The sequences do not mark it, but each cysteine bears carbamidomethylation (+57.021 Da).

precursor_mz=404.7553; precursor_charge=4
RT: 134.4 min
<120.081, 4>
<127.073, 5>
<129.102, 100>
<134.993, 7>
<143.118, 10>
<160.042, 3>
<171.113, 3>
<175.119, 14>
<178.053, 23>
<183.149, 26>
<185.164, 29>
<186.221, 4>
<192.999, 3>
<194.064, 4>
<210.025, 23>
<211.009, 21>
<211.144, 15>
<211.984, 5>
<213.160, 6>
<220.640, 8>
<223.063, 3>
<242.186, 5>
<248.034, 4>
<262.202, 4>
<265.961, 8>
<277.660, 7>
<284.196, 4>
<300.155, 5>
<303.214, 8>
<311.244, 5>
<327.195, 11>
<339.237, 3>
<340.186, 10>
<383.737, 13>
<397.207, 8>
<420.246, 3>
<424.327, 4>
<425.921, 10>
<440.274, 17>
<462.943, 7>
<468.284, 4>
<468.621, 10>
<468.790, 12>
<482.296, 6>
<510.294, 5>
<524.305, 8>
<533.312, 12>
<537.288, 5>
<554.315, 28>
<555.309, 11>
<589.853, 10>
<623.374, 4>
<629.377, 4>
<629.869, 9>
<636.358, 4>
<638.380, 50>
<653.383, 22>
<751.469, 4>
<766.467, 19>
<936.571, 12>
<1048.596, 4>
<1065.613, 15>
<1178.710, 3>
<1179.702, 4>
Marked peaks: 175.119: y1 +R | 303.214: y2 +K | 440.274: y3 +H | 220.640: y3++ | 554.315: y4 +N | 277.660: y4++ | 653.383: y5 +V | 327.195: y5++ | 766.467: y6 +L | 383.737: y6++ | 936.571: y8 +GL | 468.790: y8++ | 1065.613: y9 +E | 533.312: y9++ | 1178.710: y10 +L | 589.853: y10++ | 638.380: y11++ +P | 425.921: y11+++ | 468.621: y12+++ +K | 213.160: b2 +VI | 537.288: y4-NH3 | 636.358: y5-NH3 | 1048.596: y9-NH3 | 524.305: y9-H2O++ | 629.377: y11-H2O++ | 629.869: y11-NH3++ | 211.144: b4-NH3++ | 185.164: a2 | 143.118: GL-CO internal | 171.113: GL internal | 242.186: IK internal | 284.196: GLL internal | 300.155: LEG internal | 339.237: IKP internal | 340.186: PLE internal | 397.207: PLEG internal | 468.284: KPLE internal | 510.294: PLEGL internal | 623.374: PLEGLL internal
Proposed peptide: VIKPLEGLLVNHKR (99%)
PTMs: none
Calculated mass: 1614.9933 Da
Matched intensity: 60%
Order not shown by the fragments: V1-I2, G7-L8

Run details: In terms of species, the sample is from Drosophila melanogaster. The study maps in vivo protein partners of Dicer-2 in adult fruit flies by anti-GFP immunoprecipitation and mass spectrometry. Dicer-2 null flies complemented with wild-type, helicase-mutant or RNase III-mutant GFP::Dicer-2 were compared with control lines (wild-type and GFP-expressing) after mock (TRIS) or Drosophila C virus injection, in triplicate. Whole flies lysed, anti-GFP immunoprecipitation (uMACS), methanol/ammonium acetate precipitation, reduction-alkylation, trypsin digestion; nanoLC C18 reversed-phase, Q Exactive Plus, positive mode DDA, HCD; spectral counting. The digesting enzyme was trypsin.